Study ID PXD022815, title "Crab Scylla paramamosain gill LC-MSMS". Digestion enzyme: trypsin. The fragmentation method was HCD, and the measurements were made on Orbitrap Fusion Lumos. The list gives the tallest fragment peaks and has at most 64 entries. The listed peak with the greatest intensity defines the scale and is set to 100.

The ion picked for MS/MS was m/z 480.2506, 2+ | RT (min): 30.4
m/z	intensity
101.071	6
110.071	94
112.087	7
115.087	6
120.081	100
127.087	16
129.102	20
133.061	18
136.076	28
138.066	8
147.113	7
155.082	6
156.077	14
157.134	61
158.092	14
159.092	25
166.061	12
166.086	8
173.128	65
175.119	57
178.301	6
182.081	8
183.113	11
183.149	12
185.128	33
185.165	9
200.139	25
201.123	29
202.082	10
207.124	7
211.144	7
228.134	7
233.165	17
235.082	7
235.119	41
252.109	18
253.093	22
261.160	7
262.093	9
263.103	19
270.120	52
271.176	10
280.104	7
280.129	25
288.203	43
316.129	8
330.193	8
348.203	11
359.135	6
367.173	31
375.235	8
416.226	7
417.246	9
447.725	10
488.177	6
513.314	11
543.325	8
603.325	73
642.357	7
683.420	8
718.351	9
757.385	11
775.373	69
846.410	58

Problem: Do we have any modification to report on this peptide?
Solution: No, there is none to report.

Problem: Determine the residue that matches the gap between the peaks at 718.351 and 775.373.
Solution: The spacing of 57.022 matches glycine (G), whose residue mass is 57.021.

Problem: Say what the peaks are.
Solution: [(112.087, "imm R-NH3"), (157.134, "a2"), (158.092, "y1-NH3"), (159.092, "imm W"), (175.119, "y1"), (185.128, "b2"), (271.176, "y2-NH3"), (288.203, "y2"), (359.135, "GDW internal"), (417.246, "y3"), (488.177, "GDWE internal"), (603.325, "y4"), (718.351, "y5"), (775.373, "y6"), (846.410, "y7")]

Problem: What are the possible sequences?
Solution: LAGDWELR [0.99]